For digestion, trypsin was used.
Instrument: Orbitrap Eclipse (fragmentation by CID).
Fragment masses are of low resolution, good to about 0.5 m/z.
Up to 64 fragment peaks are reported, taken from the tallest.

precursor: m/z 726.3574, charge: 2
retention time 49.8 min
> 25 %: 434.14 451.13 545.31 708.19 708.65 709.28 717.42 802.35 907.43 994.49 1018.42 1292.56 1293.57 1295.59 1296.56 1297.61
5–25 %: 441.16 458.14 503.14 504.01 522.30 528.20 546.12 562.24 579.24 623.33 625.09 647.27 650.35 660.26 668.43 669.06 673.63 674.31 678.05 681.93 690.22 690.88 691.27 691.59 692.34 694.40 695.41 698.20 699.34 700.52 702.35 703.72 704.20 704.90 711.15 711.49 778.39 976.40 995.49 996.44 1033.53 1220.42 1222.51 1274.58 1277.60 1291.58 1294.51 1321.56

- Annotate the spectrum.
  {"458.14": "y3 +PWR", "545.31": "y4 +S", "674.31": "y5 +E", "802.35": "y6 +Q", "1018.42": "y8 +SE", "434.14": "b1 +[+304.2071]-E", "650.35": "b3 +SE", "778.39": "b4 +Q", "907.43": "b5 +E", "994.49": "b6 +S", "1277.60": "b8 +PW", "441.16": "y3-NH3", "503.14": "b2-H2O", "976.40": "b6-H2O", "717.42": "p-H2O²⁺", "546.12": "y4 isotope", "995.49": "b6 isotope"}

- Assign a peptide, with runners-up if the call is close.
  [+304.2071]-ESEQESPWR
Confidence in the match: 0.99

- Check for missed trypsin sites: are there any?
  No missed cleavages.

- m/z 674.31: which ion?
  m/z 674.31: y5, the last 5 residues (ESPWR), charge 1+.

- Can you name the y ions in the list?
  y3, y4, y5, y6 and y8.